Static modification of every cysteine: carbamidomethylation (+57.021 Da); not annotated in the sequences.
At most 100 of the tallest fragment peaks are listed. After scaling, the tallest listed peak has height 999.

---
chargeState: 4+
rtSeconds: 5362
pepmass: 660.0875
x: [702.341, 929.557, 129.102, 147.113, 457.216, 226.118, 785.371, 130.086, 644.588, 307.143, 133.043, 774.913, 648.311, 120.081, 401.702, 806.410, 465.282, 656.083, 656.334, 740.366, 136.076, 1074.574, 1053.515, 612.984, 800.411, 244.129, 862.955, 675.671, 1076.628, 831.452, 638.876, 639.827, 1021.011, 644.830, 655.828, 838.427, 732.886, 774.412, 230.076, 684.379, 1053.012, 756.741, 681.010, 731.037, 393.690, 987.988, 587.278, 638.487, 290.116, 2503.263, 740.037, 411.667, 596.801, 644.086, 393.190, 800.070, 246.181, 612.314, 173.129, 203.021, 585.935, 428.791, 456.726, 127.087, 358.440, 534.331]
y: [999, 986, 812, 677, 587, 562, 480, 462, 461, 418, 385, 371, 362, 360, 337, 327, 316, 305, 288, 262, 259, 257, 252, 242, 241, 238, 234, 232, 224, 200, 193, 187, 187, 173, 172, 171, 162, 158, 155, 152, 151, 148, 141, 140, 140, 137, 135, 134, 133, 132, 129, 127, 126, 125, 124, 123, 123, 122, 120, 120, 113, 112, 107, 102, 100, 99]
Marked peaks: 129.102 y1-H2O+, 130.086 y1-NH3+, 133.043 Imm-C(cam), 136.076 Imm-Y, 147.113 y1+, 230.076 b2+, 290.116 y2-NH3+, 307.143 y2+, 393.190 b6++, 457.216 b7++, 587.278 b9++, 644.086 prec-CH4SO++++, 648.311 b5+, 655.828 prec-NH3++++, 656.083 prec-NH3++++ iso1, 656.334 prec-NH3++++ iso2, 702.341 b17+++, 732.886 y12++, 740.037 b18+++, 740.366 b18+++ iso1, 774.412 y13-CH4SO++, 785.371 b6+, 806.410 y13++, 862.955 y14++, 1053.012 b17++, 1053.515 b17++ iso1
Assignment: [Carbamyl]-ADRVYHQLM[Oxidation]GHRPQLENLLCK (confidence 0.75); none of these (confidence 0.25)

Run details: The protein sample was treated with trypsin for digestion. Fragmentation by HCD; spectra measured on Orbitrap Exploris 480.